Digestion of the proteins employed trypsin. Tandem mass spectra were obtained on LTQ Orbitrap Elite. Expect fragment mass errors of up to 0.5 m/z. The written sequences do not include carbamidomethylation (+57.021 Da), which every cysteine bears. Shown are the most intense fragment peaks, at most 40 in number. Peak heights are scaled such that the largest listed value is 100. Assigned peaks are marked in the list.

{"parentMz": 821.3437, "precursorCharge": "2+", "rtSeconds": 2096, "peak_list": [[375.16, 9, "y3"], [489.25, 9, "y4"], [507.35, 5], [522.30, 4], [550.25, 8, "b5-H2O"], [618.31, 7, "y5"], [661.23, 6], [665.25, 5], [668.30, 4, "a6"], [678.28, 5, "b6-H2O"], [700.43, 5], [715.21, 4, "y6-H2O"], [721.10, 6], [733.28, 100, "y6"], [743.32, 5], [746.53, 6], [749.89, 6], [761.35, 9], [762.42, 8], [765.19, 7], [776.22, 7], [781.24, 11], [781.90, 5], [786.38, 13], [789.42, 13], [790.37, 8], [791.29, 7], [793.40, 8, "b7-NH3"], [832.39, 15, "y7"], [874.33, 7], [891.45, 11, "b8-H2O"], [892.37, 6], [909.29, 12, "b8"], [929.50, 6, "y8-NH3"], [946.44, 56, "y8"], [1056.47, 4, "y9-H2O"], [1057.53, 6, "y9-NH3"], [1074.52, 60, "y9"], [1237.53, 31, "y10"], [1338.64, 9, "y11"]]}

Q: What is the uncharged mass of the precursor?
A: First m/z − 1.00728, then × 2: 1640.673 Da.

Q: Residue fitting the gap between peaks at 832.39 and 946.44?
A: A difference of 114.05 is observed; it matches asparagine (N), residue mass 114.04.

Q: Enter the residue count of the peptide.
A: Peptide length = 14 residues.

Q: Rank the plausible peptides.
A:
  MGDTYQNVS[+27.9949]ENAER: 90%

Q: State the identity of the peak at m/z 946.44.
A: m/z 946.44 is identified as y8, representing the last 8 residues (NVSENAER), charge 1+.

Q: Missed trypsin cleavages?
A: None present.

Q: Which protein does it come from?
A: E3 ubiquitin-protein ligase TRIM21 (Trim21, D4ACF2, Rattus norvegicus), residues 324 to 337.